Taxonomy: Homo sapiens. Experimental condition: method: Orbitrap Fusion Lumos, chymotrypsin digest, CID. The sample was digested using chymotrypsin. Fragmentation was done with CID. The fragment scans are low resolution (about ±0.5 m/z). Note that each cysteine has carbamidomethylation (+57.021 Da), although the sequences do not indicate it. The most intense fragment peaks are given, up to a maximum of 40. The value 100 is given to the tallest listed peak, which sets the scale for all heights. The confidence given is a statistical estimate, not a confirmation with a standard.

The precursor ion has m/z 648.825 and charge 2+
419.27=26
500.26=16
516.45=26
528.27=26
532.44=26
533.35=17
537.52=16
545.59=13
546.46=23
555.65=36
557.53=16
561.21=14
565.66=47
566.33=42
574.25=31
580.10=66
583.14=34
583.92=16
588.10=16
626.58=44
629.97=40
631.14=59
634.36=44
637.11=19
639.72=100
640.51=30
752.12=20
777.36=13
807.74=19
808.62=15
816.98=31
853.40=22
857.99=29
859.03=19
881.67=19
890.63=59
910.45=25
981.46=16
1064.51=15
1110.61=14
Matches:
- SVEAGPVHTDATL	0.99
Modifications: none
Chemical formula: C55H89N15O21
Monoisotopic mass: 1295.6357 Da
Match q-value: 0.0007
Species: Homo sapiens
Observed mass: 1295.635 Da
Stretches of unproven order: S1-V2, P6-H8, D10-A11, T12-L13
What each peak is: 419.27 y4; 555.65 y11++; 639.72 p-H2O++; 777.36 b8; 853.40 y8; 910.45 y9; 981.46 y10; 1064.51 b11; 1110.61 y11